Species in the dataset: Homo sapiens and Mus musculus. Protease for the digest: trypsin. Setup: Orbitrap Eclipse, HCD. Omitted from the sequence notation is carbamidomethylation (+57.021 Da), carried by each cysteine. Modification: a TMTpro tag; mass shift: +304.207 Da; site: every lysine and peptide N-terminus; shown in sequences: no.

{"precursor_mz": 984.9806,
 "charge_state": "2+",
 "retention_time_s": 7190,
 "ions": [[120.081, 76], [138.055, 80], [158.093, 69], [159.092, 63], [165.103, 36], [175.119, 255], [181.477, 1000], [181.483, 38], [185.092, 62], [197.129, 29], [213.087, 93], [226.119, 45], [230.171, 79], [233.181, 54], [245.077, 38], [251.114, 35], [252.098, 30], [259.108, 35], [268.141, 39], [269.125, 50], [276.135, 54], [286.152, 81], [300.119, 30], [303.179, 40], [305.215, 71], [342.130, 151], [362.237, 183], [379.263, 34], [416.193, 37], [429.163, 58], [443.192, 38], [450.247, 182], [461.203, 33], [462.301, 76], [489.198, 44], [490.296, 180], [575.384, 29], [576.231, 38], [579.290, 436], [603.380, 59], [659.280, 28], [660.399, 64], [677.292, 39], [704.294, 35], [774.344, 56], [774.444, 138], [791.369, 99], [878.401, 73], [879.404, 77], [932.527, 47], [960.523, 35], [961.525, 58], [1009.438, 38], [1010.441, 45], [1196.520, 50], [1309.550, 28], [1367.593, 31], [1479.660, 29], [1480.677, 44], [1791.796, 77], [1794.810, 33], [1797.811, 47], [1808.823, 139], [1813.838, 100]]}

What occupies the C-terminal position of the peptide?
R, that is, arginine.

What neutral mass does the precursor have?
Take the m/z, subtract 1.00728, multiply what remains by 2, and you get 1967.947 Da.

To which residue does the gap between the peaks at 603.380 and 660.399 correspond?
Subtraction gives 57.019, which matches the residue mass of glycine (G) (57.021).

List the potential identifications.
GQLGNWMSPDEFQR
Est. probability: 99%

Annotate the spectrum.
y4 (579.29) | y1 (175.12) | b1 (362.24) | y3 (450.25) | b2 (490.30) | internal-PDE (342.13) | b5 (774.44) | y6 (791.37) | internal-PD (213.09) | y2-NH3 (286.15) | y7 isotope (879.40) | immonium F (120.08) | a2 (462.30) | y7 (878.40) | cleaved tag (305.22) | y1-NH3 (158.09) | b4 (660.40) | immonium W (159.09) | internal-SP (185.09) | b3 (603.38) | internal-SPDE (429.16) | y6-NH3 (774.34) | internal-FQ (276.14) | a6 (932.53) | y8 isotope (1010.44) | internal-PDEF (489.20) | y2 (303.18) | y5-NH3 (677.29) | internal-DE (245.08) | y8 (1009.44) | b6 (960.52) | internal-SPD (300.12) | a3 (575.38) | y12 (1479.66)

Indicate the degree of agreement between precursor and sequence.
By calculation the m/z is 984.9815, which means an error of -0.9 ppm.

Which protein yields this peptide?
Phosphoenolpyruvate carboxykinase [GTP], mitochondrial (Pck2, Q8BH04, Mus musculus), residues 129 to 142.